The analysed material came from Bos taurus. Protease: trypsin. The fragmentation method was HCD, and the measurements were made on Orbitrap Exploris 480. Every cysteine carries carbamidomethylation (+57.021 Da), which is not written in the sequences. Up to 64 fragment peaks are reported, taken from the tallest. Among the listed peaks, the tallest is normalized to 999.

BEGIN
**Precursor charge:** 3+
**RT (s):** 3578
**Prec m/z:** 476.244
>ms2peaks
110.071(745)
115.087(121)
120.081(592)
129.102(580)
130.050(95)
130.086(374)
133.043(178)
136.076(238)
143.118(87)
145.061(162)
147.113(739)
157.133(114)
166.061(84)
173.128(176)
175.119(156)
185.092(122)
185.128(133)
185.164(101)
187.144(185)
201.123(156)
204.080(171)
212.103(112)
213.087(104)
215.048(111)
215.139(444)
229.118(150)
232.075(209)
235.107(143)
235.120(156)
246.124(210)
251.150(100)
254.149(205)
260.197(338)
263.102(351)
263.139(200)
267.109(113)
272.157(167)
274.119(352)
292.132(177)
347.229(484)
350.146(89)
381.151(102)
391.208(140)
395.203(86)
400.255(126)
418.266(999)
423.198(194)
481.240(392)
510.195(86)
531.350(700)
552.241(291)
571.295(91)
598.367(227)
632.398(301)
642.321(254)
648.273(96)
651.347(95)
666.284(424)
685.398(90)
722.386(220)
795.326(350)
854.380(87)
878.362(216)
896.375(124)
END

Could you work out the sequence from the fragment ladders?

For the precursor at m/z 476.244 in charge state 3+, the neutral mass is 1425.710 Da.

y ladder, read from the C-terminal end, beginning with water plus a proton (19.018):
y1 147.113: +128.095 = K
y2 260.197: +113.084 = L/I
y3 347.229: +87.032 = S
y4 418.266: +71.037 = A
y5 531.350: +113.084 = L/I
y6 632.398: +101.048 = T
Last y -> MH+ (whole peptide): 794.32 = a gap of unknown composition

b series, reading in from the N-terminus, initial value a proton (1.007):
b ion 423.198: +422.191 = a gap of unknown composition
b ion 552.241: +129.043 = E
b ion 666.284: +114.043 = N
b ion 795.326: +129.042 = E
b ion 896.375: +101.049 = T

Combined: <422.191>ENETLASLK. These steps give only the mass of each gap. Read L as L or I.

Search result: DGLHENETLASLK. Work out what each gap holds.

- DGLH: calculated 422.191, observed 422.191
Peptide mass: 1425.710 Da (calculated).

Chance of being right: 99%
Identified fragments:
110.071	Imm-H
129.102	y1-H2O
130.086	y1-NH3
145.061	a2
147.113	y1
157.133	LA-CO internal
185.128	LA internal
187.144	TL-CO internal
201.123	y4-NH3²⁺
212.103	b4²⁺
215.139	TL internal
251.150	LH internal
260.197	y2
267.109	HE internal
347.229	y3
381.151	HEN internal
395.203	a4
400.255	y4-H2O
418.266	y4
423.198	b4
510.195	HENE internal
531.350	y5
552.241	b5
571.295	y10²⁺
632.398	y6
648.273	b6-H2O
666.284	b6
795.326	b7
878.362	b8-H2O
896.375	b8